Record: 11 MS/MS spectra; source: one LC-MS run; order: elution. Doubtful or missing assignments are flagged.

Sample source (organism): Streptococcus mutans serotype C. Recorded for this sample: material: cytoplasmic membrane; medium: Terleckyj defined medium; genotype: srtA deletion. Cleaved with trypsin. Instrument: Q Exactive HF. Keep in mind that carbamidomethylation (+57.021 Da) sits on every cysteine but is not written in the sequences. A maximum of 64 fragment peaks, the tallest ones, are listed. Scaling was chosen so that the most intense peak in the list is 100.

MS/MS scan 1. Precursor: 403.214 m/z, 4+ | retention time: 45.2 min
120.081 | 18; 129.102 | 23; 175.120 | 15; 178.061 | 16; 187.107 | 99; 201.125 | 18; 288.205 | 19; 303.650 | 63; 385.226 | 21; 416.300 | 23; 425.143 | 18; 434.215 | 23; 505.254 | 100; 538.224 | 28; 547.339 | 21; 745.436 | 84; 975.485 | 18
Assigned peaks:
mz,ion
416.300,y3 +IRK
547.339,y4 +M
745.436,y6 +PT
975.485,y8 +DD
129.102,y1-H2O
201.125,a2
425.143,int GHDD
Likeliest peptide: LDVLGHDDPTMIRK
Confidence: 0.90
Alternatives: -
Mods: none

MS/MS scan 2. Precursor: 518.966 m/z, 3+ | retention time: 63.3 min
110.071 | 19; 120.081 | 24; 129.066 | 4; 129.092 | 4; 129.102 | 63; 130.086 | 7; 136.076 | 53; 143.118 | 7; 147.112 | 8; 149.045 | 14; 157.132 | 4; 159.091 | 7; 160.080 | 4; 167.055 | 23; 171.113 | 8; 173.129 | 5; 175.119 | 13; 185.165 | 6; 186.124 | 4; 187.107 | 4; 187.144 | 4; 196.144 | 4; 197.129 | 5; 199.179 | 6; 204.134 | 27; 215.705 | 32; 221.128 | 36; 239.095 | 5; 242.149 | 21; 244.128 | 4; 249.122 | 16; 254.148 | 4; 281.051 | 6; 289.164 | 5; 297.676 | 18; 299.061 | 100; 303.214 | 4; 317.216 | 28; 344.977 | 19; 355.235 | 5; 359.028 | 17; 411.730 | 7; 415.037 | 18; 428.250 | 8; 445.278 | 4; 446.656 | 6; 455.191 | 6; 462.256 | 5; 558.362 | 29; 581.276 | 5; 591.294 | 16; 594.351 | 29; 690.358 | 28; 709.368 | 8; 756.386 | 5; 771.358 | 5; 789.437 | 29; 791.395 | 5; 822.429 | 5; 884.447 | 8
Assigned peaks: nothing assigned
Likeliest peptide: no reliable match

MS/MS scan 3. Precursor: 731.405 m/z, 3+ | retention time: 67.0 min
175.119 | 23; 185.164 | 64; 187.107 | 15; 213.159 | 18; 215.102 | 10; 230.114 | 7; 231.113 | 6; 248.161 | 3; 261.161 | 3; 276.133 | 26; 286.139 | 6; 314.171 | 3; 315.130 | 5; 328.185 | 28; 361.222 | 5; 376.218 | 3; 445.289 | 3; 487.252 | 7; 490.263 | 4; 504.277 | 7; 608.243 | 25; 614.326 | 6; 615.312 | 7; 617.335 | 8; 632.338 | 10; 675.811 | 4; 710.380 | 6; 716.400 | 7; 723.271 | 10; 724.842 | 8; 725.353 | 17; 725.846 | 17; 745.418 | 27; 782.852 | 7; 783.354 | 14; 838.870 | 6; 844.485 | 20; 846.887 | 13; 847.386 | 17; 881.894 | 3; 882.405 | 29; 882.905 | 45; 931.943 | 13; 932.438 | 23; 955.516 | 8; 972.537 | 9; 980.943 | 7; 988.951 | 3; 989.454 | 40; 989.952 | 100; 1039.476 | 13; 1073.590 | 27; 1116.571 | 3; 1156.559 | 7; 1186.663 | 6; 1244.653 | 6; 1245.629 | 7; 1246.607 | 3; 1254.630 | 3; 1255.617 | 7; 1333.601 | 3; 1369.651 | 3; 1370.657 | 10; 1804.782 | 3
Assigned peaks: nothing assigned
Likeliest peptide: unassigned

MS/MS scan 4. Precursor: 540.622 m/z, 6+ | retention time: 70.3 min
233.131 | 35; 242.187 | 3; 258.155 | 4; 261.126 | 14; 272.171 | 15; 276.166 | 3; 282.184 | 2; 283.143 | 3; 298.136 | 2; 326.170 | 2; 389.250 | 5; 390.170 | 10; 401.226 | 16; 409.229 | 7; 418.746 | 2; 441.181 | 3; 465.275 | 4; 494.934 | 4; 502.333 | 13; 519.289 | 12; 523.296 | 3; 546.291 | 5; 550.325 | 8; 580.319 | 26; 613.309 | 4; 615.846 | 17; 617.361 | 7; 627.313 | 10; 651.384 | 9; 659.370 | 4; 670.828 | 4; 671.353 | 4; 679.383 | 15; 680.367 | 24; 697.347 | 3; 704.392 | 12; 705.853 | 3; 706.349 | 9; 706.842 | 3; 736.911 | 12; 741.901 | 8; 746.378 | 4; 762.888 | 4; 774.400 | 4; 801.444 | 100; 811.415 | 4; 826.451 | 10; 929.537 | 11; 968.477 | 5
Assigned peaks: nothing assigned
Likeliest peptide: unidentified

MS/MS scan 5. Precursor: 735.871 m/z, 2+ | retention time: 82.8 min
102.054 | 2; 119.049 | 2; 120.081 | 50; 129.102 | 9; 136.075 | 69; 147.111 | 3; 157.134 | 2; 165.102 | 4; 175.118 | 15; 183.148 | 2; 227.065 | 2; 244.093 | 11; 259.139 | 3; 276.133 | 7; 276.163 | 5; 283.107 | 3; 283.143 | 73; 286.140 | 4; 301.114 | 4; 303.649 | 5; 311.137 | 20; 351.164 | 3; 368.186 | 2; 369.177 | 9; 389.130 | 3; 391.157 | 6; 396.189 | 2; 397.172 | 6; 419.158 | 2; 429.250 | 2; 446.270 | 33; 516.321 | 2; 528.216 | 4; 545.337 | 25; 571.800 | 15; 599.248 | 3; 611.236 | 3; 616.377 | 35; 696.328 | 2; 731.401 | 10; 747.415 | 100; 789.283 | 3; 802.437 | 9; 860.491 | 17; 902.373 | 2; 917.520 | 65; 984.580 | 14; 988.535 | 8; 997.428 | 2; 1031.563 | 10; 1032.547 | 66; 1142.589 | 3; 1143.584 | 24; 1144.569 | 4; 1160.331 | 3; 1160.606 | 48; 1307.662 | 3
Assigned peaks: nothing assigned
Likeliest peptide: no reliable match

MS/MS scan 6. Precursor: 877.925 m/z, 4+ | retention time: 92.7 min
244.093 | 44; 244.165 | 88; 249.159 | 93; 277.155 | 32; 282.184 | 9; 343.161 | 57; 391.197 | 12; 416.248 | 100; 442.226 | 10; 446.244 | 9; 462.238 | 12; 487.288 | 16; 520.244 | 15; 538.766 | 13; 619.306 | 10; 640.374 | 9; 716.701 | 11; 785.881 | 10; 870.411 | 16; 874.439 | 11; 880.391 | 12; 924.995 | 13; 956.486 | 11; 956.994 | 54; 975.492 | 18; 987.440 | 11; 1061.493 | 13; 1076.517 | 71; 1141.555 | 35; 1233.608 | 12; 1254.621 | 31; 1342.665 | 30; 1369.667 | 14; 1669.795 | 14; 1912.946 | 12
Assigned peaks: nothing assigned
Likeliest peptide: unidentified

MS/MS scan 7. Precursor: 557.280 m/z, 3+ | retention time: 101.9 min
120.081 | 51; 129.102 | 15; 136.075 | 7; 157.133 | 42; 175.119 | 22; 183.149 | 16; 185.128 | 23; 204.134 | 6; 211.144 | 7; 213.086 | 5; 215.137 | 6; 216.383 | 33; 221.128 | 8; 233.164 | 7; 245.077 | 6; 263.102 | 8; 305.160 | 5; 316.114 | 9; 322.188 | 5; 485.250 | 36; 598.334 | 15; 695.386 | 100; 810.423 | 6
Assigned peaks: nothing assigned
Likeliest peptide: unidentified

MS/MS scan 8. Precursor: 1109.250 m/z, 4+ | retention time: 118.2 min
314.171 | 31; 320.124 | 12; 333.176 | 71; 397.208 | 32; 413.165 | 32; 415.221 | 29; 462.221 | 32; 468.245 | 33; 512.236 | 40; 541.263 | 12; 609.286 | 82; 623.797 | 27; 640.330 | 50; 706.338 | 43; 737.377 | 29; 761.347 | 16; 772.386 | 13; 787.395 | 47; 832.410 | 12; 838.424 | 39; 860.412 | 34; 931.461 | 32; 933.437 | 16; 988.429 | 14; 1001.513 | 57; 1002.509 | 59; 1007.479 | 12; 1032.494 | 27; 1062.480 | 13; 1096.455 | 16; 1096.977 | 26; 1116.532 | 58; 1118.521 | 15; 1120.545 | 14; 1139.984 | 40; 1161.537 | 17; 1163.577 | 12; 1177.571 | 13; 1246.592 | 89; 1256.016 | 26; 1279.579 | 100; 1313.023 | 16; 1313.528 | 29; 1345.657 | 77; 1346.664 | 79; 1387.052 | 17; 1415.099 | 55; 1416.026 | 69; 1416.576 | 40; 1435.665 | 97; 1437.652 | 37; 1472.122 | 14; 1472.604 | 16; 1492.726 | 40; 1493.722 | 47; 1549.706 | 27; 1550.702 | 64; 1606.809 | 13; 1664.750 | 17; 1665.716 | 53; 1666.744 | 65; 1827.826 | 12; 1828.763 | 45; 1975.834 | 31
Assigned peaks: nothing assigned
Likeliest peptide: not identified

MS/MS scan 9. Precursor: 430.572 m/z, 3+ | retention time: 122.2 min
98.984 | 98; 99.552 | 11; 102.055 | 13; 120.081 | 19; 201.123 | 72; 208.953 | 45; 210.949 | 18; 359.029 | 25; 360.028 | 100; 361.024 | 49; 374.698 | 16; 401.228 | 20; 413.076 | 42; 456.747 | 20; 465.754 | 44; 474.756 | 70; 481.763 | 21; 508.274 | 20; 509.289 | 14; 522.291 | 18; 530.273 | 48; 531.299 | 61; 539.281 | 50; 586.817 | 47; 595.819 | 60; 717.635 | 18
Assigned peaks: nothing assigned
Likeliest peptide: unknown

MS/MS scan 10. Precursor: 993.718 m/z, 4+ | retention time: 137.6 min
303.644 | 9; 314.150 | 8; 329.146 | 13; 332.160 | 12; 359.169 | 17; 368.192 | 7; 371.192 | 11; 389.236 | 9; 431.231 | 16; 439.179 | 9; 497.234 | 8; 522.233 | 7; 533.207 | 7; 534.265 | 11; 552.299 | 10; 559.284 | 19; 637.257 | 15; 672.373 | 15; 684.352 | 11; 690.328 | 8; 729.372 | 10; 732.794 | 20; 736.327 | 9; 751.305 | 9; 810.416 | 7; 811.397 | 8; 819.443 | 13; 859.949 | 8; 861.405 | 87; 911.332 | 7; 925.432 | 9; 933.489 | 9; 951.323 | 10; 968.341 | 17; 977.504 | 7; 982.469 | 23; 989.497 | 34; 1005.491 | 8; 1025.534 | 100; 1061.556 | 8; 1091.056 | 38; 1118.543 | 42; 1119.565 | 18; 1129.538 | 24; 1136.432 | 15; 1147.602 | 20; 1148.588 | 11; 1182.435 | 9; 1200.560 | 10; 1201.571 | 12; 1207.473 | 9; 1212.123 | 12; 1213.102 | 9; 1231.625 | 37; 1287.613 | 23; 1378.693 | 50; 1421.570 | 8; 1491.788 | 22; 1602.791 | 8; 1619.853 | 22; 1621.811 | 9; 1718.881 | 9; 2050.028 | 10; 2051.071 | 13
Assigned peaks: nothing assigned
Likeliest peptide: no reliable match

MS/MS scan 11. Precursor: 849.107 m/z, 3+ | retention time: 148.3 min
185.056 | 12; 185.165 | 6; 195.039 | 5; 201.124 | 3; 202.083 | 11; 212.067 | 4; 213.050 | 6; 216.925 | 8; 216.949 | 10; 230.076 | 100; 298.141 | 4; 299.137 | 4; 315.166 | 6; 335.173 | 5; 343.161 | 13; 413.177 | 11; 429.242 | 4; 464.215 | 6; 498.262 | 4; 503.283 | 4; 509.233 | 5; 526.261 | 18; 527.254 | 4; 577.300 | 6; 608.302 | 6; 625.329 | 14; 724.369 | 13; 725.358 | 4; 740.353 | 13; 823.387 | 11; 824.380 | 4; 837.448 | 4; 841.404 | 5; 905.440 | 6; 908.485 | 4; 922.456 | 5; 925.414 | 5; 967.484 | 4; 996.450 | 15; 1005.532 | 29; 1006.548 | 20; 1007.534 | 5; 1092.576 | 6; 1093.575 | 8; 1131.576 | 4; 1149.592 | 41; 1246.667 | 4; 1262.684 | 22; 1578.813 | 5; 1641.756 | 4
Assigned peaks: nothing assigned
Likeliest peptide: no confident match